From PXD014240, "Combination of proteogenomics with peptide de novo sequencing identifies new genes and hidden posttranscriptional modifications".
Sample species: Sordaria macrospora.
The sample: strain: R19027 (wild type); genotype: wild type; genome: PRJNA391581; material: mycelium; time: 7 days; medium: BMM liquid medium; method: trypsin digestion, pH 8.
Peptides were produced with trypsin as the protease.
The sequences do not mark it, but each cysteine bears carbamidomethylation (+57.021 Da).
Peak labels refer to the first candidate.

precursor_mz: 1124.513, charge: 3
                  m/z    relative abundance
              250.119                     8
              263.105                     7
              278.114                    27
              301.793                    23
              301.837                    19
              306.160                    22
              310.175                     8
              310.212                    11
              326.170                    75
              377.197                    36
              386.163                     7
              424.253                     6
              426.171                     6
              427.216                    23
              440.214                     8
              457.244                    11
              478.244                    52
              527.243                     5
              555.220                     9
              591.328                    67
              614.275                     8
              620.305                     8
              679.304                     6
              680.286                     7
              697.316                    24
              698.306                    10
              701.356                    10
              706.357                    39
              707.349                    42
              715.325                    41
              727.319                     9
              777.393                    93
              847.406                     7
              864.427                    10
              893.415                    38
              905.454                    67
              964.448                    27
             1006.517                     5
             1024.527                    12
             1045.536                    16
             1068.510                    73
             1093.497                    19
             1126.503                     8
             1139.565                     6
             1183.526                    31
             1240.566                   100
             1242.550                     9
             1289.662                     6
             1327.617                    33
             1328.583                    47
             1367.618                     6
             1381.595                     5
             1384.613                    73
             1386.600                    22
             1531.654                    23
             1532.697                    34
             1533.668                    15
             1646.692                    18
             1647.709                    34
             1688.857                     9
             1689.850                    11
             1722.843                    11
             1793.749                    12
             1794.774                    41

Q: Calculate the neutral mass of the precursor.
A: (m/z − 1.00728) × 3 = 3370.517 Da.

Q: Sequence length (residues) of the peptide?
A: The peptide is 30 residues long.

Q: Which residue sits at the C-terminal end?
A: R = arginine.

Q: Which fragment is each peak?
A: 306.160 -> y2+, 377.197 -> y3+, 478.244 -> y4+, 591.328 -> y5+, 706.357 -> y6+, 777.393 -> y7+, 905.454 -> y8+, 1068.510 -> y9+, 1183.526 -> y10+, 1240.566 -> y11+, 1327.617 -> y12+, 1384.613 -> y13+, 1531.654 -> y14+, 1646.692 -> y15+, 1793.749 -> y16+, 386.163 -> b4+, 614.275 -> b6+, 715.325 -> b7+, 1024.527 -> b10+, 1533.668 -> y27-NH3++, 697.316 -> b7-H2O+, 698.306 -> b7-NH3+, 1006.517 -> b10-H2O+, 250.119 -> int. NY-CO, 278.114 -> int. NY, 310.212 -> int. PVI, 326.170 -> int. PLD, 424.253 -> int. PVIN, 427.216 -> int. PLDT, 440.214 -> int. NPLD, 555.220 -> int. NYNY, 701.356 -> int. PVINYN, 1647.709 -> y15+ iso1

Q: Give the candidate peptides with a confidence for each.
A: SSNPLDTPVINYNYFDFGSGDYQADLTAMR
ID confidence: 0.99
Could also be: -